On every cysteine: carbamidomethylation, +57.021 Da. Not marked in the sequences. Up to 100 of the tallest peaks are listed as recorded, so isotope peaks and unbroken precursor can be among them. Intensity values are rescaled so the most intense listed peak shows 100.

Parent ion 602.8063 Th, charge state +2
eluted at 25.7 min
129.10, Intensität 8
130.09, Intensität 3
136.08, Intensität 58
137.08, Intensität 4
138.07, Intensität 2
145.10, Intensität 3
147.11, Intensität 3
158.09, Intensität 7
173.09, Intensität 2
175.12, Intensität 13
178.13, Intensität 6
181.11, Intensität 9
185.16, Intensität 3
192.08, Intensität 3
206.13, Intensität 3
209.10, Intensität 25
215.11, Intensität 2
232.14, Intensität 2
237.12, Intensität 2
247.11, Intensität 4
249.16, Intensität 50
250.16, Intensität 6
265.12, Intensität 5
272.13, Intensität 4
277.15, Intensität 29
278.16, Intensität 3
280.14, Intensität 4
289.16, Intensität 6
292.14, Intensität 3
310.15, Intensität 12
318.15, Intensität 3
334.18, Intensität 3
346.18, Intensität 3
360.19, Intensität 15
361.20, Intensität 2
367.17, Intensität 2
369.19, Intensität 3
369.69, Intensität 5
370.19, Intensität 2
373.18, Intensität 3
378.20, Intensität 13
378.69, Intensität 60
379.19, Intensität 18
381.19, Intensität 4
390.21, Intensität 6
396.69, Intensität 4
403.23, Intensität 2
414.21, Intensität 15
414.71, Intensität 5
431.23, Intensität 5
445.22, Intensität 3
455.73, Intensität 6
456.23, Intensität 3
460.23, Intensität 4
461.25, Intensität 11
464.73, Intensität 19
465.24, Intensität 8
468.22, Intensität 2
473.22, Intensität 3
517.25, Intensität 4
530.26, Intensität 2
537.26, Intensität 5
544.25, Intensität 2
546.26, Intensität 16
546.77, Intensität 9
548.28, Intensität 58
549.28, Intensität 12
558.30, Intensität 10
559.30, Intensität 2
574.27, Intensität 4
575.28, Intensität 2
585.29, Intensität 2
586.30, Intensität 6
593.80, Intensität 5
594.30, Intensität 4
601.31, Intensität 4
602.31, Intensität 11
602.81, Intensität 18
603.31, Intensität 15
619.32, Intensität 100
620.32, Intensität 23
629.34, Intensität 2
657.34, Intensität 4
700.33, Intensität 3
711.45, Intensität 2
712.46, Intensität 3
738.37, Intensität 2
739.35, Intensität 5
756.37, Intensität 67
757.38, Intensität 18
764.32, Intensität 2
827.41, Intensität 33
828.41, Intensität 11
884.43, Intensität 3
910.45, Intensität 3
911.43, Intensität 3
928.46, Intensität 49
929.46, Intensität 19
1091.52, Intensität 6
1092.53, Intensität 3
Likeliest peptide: LYTAHASATGGR (confidence 99%)
Modified residues: none
Calculated mass: 1203.5996 Da
Mass error: -1.3 ppm
Share of listed intensity explained: 91%
Bond coverage: 11 of 11
Protein match: Organic hydroperoxide resistance protein OhrB, 0smC family (ohrB, Q1LH86)
Residues: 7-18
Taxon: Cupriavidus metallidurans
Neutral mass: 1203.598 Da
Peptide ends: one end was not made by the enzyme
Residues the ladder does not order: none
Interpreted peaks:
y(1)	175.12
y(2)	232.14
y(3)	289.16
y(4)	390.21
y(5)	461.25
y(6)	548.28
y(7)	619.32
y(8)	756.37
y(8)++	378.69
y(9)	827.41
y(9)++	414.21
y(10)	928.46
y(10)++	464.73
y(11)	1091.52
y(11)++	546.26
b(2)	277.15
b(3)	378.20
b(5)	586.30
b(6)	657.34
y(1)-NH3	158.09
y(2)-NH3	215.11
y(3)-NH3	272.13
y(4)-NH3	373.18
y(6)-H2O	530.26
y(8)-H2O	738.37
y(8)-NH3	739.35
y(8)-H2O++	369.69
y(10)-H2O	910.45
y(10)-NH3	911.43
y(10)-H2O++	455.73
y(11)-H2O++	537.26
b(3)-H2O	360.19
b(4)-H2O	431.23
a(2)	249.16
a(5)	558.30
a(6)	629.34
p-H2O++	593.80
p++	602.81
TA-CO internal	145.10
TA internal	173.09
AH-CO internal	181.11
AH internal	209.10
YT-CO internal	237.12
YT-H2O internal	247.11
YT internal	265.12
AHA internal	280.14
TAH-H2O internal	292.14
TAH internal	310.15
AHAS internal	367.17
TAHA internal	381.19
YTAH internal	473.22
Imm-Y	136.08
Imm-Y isotope	137.08
a(2) isotope	250.16
b(2) isotope	278.16
b(3)-H2O isotope	361.20
y(8)-H2O++ isotope	370.19
y(8)++ isotope	379.19
y(9)++ isotope	414.71
y(10)-H2O++ isotope	456.23
y(10)++ isotope	465.24
y(11)++ isotope	546.77
y(6) isotope	549.28
a(5) isotope	559.30
p-H2O++ isotope	594.30
p++ isotope	603.31
y(7) isotope	620.32
y(8) isotope	757.38
y(9) isotope	828.41
y(10) isotope	929.46
y(11) isotope	1092.53

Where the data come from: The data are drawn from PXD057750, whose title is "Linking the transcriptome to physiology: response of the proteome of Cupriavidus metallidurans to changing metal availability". The biological material was derived from Cupriavidus metallidurans CH34. Conditions of this sample: medium: Tris-buffered mineral salt medium with sodium gluconate. Enzyme: trypsin. The measurements used Orbitrap Exploris 480 as the mass spectrometer and HCD for fragmentation.